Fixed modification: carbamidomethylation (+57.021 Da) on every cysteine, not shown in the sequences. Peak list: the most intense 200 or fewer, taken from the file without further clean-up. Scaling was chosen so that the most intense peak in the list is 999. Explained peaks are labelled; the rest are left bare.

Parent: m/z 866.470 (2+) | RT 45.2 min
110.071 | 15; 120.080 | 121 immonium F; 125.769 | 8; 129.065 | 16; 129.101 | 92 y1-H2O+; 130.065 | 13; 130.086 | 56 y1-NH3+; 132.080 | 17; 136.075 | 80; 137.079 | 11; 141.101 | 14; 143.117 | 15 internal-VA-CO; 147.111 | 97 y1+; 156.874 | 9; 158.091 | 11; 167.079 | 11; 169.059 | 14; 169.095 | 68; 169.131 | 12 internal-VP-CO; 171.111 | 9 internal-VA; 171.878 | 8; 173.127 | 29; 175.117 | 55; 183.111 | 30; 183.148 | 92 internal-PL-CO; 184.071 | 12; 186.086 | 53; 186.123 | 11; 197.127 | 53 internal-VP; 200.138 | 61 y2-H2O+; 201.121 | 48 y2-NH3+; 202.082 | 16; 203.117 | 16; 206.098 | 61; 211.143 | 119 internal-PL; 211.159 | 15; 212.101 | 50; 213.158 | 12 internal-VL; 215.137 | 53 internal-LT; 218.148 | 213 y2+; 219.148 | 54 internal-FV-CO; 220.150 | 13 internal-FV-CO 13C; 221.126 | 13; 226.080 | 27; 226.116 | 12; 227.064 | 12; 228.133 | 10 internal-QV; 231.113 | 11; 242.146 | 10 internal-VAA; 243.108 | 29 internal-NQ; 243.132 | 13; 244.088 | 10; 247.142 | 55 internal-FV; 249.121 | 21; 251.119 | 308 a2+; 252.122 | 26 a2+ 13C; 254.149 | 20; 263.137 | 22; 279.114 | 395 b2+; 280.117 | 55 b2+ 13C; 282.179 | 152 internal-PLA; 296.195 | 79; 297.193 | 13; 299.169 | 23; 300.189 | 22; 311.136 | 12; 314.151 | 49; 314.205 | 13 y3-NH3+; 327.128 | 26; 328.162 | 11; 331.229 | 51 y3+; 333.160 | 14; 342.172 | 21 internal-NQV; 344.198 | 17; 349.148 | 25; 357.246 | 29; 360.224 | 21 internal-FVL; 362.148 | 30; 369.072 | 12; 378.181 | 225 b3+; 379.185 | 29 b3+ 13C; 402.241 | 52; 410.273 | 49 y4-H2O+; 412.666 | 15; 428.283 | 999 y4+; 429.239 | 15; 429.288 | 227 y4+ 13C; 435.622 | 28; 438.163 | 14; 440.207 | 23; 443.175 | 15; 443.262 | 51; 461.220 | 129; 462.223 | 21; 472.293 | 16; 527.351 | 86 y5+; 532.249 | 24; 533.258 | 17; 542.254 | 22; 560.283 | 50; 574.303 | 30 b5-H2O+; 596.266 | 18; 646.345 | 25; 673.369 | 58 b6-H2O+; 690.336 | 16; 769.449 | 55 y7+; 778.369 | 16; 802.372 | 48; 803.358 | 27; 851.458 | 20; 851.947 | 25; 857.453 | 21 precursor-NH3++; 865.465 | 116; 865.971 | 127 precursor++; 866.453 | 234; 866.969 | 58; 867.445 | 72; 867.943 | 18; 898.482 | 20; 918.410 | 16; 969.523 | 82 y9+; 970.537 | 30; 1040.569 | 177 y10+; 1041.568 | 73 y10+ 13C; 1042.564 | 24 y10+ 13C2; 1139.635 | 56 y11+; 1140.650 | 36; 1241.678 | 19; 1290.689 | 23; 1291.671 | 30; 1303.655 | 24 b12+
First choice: MFVLTVAAENQVPLAK selected as M+1
Chance of being right: 90%
Mods: none; Formula: C79H131N19O22S; Theoretical neutral mass: 1729.9437 Da; Share of listed intensity explained: 65%; Bonds covered: 11 of 15; Taxon: Homo sapiens; Measured neutral mass: 1730.925 Da (M+1 peak); Order not fixed by the main ion series: M1-F2, L4-T5, A8-E9, N10-Q11

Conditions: The material is from Homo sapiens. Proteins were subjected to digestion with trypsin. Method used for fragmentation: HCD.